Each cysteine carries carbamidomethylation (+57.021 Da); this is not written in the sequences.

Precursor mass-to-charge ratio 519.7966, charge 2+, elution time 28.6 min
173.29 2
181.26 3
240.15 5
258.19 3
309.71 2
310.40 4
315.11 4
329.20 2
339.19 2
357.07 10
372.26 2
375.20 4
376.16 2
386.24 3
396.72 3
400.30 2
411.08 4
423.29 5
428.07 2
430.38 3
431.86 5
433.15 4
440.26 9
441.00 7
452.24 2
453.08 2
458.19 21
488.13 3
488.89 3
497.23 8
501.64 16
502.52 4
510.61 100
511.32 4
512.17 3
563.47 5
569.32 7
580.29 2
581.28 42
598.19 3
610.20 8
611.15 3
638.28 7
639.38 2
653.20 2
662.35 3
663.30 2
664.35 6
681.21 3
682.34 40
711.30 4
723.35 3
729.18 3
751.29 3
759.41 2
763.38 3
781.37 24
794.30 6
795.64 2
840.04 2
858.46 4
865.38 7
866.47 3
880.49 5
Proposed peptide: GTVVTGTLER[+6.0201]
Conf.: 0.99
Chemical formula: C37[13C]6H77N13O16
Precursor error: -2.5 ppm
Bonds covered: 6 of 9
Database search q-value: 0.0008
From protein: Elongation factor Tu, mitochondrial (Tufm, Q8BFR5)
Organism: Mus musculus
Precursor neutral mass: 1037.579 Da
Order taken from the database: G1-T2, G6-T7, L8-E9
Explained peaks:
b3-H2O: 240.15
b3: 258.19
a4: 329.20
b4-H2O: 339.19
b4: 357.07
y3: 423.29
b5-H2O: 440.26
b5: 458.19
b6-H2O: 497.23
p-H2O++: 510.61
y5: 581.28
b7-H2O: 598.19
y6-H2O: 664.35
y6: 682.34
b8-H2O: 711.30
y7-H2O: 763.38
y7: 781.37
b9: 858.46
y8: 880.49

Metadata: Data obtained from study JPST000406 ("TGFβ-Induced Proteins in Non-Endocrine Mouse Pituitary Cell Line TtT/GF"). Taxon: Mus musculus. Recorded for this sample: strain: TtT/GF; material: cultured cells; silac mix: vehicle (light) and TGFβ (heavy); fraction: fraction 10. Digestion: trypsin. What were the spectra measured on? LTQ Orbitrap. MS2 resolution: low (0.5 m/z tolerance).